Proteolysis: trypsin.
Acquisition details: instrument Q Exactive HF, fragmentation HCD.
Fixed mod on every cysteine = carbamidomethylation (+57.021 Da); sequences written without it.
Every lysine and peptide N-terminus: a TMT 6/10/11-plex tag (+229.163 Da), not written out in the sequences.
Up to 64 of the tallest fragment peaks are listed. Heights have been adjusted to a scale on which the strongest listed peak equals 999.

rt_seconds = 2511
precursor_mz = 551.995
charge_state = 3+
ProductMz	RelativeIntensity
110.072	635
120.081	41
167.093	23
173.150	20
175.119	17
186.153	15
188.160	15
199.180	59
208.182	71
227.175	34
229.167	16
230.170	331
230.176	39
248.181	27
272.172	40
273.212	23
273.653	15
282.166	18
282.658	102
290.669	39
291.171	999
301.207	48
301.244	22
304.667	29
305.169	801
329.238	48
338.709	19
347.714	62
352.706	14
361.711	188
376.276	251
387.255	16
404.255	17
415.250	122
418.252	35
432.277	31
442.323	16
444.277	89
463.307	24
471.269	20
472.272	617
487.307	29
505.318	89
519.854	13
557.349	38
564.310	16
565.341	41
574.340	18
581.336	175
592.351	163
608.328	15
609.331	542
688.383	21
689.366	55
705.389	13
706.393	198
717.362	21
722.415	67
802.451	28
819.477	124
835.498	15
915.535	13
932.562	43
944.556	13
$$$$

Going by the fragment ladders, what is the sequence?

For precursor m/z 551.995 and charge 3+: neutral mass 1652.963 Da.

Beginning at water plus a proton (19.018), read the y ions from the C-terminus:
y1 376.276: +357.258 = K(+229.16)
y2 505.318: +129.042 = E
y3 592.351: +87.033 = S
y4 706.393: +114.042 = N
y5 819.477: +113.084 = L/I
y6 932.562: +113.085 = L/I
From: last y ion; to: whole peptide (MH+); difference: 721.41 = unidentified residues

From a start of one proton (1.007), the b ions read from the N-terminal end:
b1 301.207: +300.200 = A with the terminal +229.16
b2 415.250: +114.043 = N
b3 472.272: +57.022 = G
b4 609.331: +137.059 = H
b5 722.415: +113.084 = L/I
b6 835.498: +113.083 = L/I

It matches ANGHLLLNSEK, which is 1652.962 Da by calculation. Caveat: nothing in these steps tells L from I.

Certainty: 99%
What each peak is:
305.169	b4^2
110.072	immonium H
472.272	b3
609.331	b4
230.170	tag ion
376.276	y1
706.393	y4
361.711	b5^2
581.336	a4
592.351	y3
819.477	y5
415.250	b2
444.277	a3
505.318	y2
722.415	b5
199.180	int(LL-CO)
689.366	y4-NH3
301.207	b1
932.562	y6
418.252	b6^2
227.175	int(LL)
487.307	y2-H2O
802.451	y5-NH3
273.212	a1
688.383	y4-H2O
574.340	y3-H2O
387.255	a2
835.498	b6
352.706	b5-H2O^2
915.535	y6-NH3
705.389	b5-NH3